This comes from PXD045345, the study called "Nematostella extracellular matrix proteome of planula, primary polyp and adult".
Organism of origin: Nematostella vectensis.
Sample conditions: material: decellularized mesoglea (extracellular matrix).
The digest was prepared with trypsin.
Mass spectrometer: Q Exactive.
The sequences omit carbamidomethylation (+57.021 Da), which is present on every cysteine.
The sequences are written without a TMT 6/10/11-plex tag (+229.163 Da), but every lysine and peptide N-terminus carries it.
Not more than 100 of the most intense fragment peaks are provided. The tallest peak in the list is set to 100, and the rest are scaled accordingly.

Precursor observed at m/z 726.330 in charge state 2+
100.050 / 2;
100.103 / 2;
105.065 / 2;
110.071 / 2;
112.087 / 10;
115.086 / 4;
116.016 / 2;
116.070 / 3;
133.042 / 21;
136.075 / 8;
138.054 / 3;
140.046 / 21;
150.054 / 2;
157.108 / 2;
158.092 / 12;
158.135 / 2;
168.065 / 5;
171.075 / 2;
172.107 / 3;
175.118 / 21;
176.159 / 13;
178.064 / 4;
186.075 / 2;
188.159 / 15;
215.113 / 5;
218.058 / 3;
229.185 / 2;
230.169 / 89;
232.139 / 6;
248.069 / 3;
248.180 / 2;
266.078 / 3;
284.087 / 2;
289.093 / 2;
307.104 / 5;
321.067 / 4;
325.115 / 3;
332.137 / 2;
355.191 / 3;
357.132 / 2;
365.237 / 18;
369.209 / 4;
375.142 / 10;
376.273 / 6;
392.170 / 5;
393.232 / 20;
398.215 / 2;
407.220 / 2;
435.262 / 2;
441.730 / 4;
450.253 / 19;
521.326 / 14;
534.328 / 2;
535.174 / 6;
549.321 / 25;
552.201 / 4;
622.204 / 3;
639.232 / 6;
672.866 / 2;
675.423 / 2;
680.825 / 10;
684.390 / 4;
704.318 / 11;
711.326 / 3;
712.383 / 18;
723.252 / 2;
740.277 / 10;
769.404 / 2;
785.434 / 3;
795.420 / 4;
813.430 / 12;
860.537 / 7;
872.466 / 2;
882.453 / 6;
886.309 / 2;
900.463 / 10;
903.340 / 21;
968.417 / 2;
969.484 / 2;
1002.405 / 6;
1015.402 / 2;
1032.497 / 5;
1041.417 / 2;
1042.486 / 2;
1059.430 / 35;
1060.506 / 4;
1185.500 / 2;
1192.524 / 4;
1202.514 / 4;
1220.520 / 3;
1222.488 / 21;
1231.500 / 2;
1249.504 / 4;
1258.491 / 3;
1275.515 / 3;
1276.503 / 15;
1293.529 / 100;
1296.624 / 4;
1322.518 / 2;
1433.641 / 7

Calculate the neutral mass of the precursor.
The m/z less the proton mass (1.00728), all multiplied by 2, is 1450.645 Da.

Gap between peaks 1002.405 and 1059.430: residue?
Gap: 57.025 | Match: glycine (G) | Residue mass: 57.021

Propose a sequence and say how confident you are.
YGVYTSCCGR [0.99]

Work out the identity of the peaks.
112.087 -> imm. R-NH3; 133.042 -> imm. C(cam); 136.075 -> imm. Y; 157.108 -> y(1)-H2O; 158.092 -> y(1)-NH3; 175.118 -> y(1); 215.113 -> y(2)-NH3; 230.169 -> tag ion; 232.139 -> y(2); 365.237 -> a(1); 375.142 -> y(3)-NH3; 392.170 -> y(3); 393.232 -> b(1); 450.253 -> b(2); 521.326 -> a(3); 535.174 -> y(4)-NH3; 549.321 -> b(3); 552.201 -> y(4); 622.204 -> y(5)-NH3; 639.232 -> y(5); 684.390 -> a(4); 712.383 -> b(4); 723.252 -> y(6)-NH3; 740.277 -> y(6); 785.434 -> a(5); 795.420 -> b(5)-H2O; 813.430 -> b(5); 872.466 -> a(6); 882.453 -> b(6)-H2O; 886.309 -> y(7)-NH3; 900.463 -> b(6); 903.340 -> y(7); 1002.405 -> y(8); 1041.417 -> y(9)-H2O; 1042.486 -> b(7)-H2O; 1059.430 -> y(9); 1192.524 -> a(8); 1202.514 -> b(8)-H2O; 1220.520 -> b(8)

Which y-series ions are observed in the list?
y1, y2, y3, y4, y5, y6, y7, y8 and y9.

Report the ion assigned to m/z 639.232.
The ion observed at m/z 639.232 is y(5). It represents the last 5 residues (SCCGR), charge 1+.

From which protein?
Galaxin-like repeats domain-containing protein (NEMVEDRAFT_v1g153189, A8DV00), residues 25 to 34; it is shared, with other genes numbering 2.